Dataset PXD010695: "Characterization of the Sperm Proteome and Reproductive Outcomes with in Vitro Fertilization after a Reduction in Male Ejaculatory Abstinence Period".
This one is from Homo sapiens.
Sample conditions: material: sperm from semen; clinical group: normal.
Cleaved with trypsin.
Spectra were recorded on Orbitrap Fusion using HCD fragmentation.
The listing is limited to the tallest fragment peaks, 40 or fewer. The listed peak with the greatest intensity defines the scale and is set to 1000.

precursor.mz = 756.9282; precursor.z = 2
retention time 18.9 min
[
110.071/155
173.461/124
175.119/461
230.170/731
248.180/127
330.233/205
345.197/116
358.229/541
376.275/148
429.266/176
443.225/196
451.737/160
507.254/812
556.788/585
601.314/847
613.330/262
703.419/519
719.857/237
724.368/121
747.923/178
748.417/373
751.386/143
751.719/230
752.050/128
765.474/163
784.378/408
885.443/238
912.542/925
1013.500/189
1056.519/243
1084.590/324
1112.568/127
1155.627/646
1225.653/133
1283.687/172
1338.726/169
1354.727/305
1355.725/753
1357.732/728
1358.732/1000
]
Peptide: [TMT6plex]-QAGDFHQVIIR [almost certain]
Bond coverage: 9 of 10
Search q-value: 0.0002
Species: Homo sapiens
Order not fixed by the main ion series: G3-D4
Marked peaks: {"imm H": 110.07, "y1": 175.12, "whole tag": 230.17, "a1": 330.23, "b1": 358.23, "b2": 429.27, "b6(2+)": 443.23, "b7(2+)": 507.25, "b8(2+)": 556.79, "b4": 601.31, "b9(2+)": 613.33, "p-H2O(2+)": 747.92, "p-NH3(2+)": 748.42, "y6": 765.47, "b6": 885.44, "y7": 912.54, "b7": 1013.50, "y9": 1084.59, "b8": 1112.57, "y10": 1155.63, "b9": 1225.65, "b10": 1338.73}